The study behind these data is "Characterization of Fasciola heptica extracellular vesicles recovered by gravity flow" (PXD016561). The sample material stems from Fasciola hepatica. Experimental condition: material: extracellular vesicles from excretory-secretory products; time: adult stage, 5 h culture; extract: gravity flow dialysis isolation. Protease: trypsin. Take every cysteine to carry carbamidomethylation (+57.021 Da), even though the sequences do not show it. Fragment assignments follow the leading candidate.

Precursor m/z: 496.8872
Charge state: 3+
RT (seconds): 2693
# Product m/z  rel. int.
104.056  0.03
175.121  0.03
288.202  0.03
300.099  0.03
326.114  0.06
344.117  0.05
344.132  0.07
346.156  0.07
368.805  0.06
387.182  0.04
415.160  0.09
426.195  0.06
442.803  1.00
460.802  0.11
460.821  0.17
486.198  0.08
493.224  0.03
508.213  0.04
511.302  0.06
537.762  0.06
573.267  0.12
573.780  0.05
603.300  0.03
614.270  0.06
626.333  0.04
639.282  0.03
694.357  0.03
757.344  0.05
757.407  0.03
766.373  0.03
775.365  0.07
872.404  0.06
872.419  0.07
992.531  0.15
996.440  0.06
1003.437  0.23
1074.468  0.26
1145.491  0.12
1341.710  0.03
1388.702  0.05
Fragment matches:
- y1, 175.12
- y4, 511.30
- y5, 626.33
- y7, 872.40
- y8, 1003.44
- y9, 1074.47
- y10, 1145.49
- y10(2+), 573.27
- b3, 344.13
- b4, 415.16
- b5, 486.20
- y8-H2O(2+), 493.22
- b3-H2O, 326.11
Assignment: (pyro)-QTMAAMDMDHAKR
Confidence: confident
Theoretical neutral mass: 1487.6319 Da; Matched intensity: 33%; Backbone bonds with an ion: 7 of 12; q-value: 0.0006; Protein match: Merlin/moesin/ezrin/radixin (D915_005937, A0A4E0RBC1); Location: 404-416